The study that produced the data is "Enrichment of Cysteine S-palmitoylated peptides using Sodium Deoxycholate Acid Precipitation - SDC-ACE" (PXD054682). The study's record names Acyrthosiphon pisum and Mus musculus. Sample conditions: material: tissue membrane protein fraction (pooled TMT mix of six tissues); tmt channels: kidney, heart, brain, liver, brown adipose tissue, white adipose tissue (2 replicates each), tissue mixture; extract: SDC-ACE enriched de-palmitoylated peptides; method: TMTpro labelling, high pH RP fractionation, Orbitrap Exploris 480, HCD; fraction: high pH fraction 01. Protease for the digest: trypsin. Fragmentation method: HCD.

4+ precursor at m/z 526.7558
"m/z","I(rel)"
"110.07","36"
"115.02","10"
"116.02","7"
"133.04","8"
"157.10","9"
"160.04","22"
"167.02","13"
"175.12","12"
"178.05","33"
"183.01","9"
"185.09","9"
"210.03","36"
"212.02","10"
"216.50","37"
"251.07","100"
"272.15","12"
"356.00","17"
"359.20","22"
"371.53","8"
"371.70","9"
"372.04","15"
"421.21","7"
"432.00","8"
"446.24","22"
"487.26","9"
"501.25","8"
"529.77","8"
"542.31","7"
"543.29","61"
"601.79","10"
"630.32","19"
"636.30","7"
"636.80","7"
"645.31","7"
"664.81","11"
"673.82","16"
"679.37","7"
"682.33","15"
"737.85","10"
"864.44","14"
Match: RQSLGHGQHGSGSGQSPSPSR
Certainty: confident, 99%
Could also be: none close
Mods: none | Molecular formula: C83H134N34O31 | Backbone bonds with an ion: 13 of 20 | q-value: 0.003 | Source protein: Hornerin (HRNR, Q86YZ3) | Specificity: one end was not made by the enzyme
Peaks accounted for:
110.07,imm H
157.10,SP-CO internal
175.12,y1
185.09,SP internal
272.15,y5 2+
359.20,y3
446.24,y4
501.25,b9 2+
529.77,b10 2+
542.31,b5
543.29,y5
601.79,b12 2+
630.32,y6
636.30,b13-H2O 2+
636.80,b13-H2O 2+ 13C
645.31,b13 2+
664.81,b14-H2O 2+
673.82,b14 2+
679.37,b6
737.85,b15 2+
864.44,b8